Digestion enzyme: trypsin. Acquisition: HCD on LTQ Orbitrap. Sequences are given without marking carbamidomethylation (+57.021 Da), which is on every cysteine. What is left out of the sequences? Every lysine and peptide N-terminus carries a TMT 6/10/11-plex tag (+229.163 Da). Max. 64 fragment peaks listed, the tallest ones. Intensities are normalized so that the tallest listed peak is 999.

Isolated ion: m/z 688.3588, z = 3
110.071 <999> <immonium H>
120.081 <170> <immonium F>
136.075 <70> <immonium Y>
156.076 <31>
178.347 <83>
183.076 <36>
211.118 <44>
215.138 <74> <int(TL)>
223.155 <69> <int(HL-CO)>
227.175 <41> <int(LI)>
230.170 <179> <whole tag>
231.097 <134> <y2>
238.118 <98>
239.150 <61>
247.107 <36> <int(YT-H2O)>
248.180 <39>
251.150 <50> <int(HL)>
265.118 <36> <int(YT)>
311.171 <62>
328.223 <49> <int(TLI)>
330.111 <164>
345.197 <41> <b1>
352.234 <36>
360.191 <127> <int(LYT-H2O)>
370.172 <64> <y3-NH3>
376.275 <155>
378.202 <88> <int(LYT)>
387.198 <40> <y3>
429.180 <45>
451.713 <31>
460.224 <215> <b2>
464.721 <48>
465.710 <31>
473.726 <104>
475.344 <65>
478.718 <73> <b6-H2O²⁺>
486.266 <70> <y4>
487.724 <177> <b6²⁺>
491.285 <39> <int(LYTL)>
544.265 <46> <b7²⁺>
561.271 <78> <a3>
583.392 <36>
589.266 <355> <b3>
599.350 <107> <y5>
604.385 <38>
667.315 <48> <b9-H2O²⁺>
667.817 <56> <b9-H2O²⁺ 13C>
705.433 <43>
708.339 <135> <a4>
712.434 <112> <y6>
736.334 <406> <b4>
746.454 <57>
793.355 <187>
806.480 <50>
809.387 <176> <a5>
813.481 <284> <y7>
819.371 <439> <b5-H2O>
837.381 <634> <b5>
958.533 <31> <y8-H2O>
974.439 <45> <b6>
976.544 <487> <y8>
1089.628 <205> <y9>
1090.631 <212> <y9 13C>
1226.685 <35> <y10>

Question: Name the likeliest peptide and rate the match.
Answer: DDEFTHLYTLIVRPD
Estimated confidence: confident, 99%
Not ruled out: none close

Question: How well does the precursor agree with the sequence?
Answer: The calculated value is m/z 688.3597, and the resulting error is -1.4 ppm.

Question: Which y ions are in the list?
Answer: y2, y3, y4, y5, y6, y7, y8, y9 and y10.